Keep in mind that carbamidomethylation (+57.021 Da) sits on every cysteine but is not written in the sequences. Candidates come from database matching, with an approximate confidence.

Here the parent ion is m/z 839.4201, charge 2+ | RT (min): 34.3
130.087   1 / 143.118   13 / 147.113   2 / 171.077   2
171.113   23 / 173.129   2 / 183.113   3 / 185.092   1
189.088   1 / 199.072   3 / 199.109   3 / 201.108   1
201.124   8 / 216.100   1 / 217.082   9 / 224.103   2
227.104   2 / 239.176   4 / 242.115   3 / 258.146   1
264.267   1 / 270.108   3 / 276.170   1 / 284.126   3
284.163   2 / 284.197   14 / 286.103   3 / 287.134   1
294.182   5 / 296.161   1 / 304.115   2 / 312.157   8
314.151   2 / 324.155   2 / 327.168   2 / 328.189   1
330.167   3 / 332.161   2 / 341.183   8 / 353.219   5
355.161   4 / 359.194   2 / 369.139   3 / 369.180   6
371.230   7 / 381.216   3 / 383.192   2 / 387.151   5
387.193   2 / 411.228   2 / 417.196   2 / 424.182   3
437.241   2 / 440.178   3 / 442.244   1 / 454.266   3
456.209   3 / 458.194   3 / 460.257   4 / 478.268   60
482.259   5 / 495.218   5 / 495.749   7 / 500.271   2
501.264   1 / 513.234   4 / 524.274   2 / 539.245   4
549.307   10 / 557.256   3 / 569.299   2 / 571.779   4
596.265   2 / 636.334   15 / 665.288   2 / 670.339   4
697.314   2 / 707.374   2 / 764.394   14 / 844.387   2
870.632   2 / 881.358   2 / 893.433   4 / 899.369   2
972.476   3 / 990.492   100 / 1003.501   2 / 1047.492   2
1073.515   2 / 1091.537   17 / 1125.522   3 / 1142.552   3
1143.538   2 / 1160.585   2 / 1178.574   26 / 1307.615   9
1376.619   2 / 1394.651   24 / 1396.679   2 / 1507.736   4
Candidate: AVISESTPEGASAPSFK
Assignment confidence: 99%
PTMs: none
Calculated monoisotopic mass: 1676.8257 Da
Mass error: -0.0 ppm
Bonds covered: 15 of 16
Precursor neutral mass: 1676.826 Da
Identified fragments:
ion	m/z
y10	990.492
y4	478.268
y12	1178.574
y14	1394.651
b2	171.113
y11	1091.537
y6	636.334
b3	284.197
y8	764.394
a2	143.118
y5	549.307
y13	1307.615
internal-SE	217.082
internal-ISE-H2O	312.157
internal-IS	201.124
y10²⁺	495.749
b4	371.230
b4-H2O	353.219
b5-H2O	482.259
y2	294.182
y9	893.433
internal-PEGASA	513.234
y4-H2O	460.257
internal-PEGA	355.161
b7-H2O	670.339
y15	1507.736
internal-SES-H2O	286.103
y10-H2O	972.476
internal-IS-H2O	183.113
internal-SE-H2O	199.072
y3	381.216
internal-PEG	284.126
internal-TP	199.109
internal-ISE	330.167
internal-PSF-H2O	314.151
internal-PE	227.104
internal-SES	304.115
y7	707.374
b6-H2O	569.299
internal-PSF	332.161
b5	500.271
y1	147.113
internal-IS-CO	173.129
internal-ASAP	327.168
internal-ISES	417.196
internal-ST-H2O	171.077
internal-ST	189.088
internal-PS	185.092
y2-H2O	276.170
y1-NH3	130.087
internal-GAS	216.100
internal-GASA	287.134

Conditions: The sample was prepared from Fusarium graminearum. Recorded for this sample: extract: stress granule-enriched fraction. Digested with trypsin. Mass spectrometer: Q Exactive.